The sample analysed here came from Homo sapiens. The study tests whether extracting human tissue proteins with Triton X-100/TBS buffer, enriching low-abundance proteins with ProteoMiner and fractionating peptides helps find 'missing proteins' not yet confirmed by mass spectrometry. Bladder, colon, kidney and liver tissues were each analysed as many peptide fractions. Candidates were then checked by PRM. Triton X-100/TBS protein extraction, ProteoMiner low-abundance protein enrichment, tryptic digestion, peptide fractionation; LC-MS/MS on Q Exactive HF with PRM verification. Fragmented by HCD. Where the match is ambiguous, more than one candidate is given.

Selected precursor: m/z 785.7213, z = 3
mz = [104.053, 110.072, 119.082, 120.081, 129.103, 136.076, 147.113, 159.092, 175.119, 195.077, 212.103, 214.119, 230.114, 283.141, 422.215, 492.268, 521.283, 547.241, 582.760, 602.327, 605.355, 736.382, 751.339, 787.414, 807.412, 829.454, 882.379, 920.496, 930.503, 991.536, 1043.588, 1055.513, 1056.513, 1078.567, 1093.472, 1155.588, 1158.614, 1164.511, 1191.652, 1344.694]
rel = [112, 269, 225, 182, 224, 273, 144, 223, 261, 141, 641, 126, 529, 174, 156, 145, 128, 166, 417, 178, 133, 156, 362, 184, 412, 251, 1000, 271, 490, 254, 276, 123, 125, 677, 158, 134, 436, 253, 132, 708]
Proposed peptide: (+43.01)-AVAHVDDMPNALSALSDLHAHK
Estimated confidence: 99%
Monoisotopic mass: 2354.1437 Da; Error: -0.7 ppm; Explained intensity: 56%; Protein match: Hemoglobin subunit alpha (HBA1, P69905); Neutral mass: 2354.142 Da; Order not fixed by the main ion series: A1-V2, A3-H4, P9-N10, S16-D17, H19-H21
Explained peaks: y(1) = 147.11; y(4) = 492.27; y(5) = 605.36; y(7) = 807.41; y(8) = 920.50; y(9) = 991.54; y(10) = 1078.57; y(11) = 1191.65; b(2) = 214.12; b(4) = 422.22; b(5) = 521.28; b(7) = 751.34; b(8) = 882.38; b(10) = 1093.47; b(10)++ = 547.24; b(11) = 1164.51; b(11)++ = 582.76; y(1)-H2O = 129.10; int PN = 212.10; int PNA = 283.14; imm. M = 104.05; imm. H = 110.07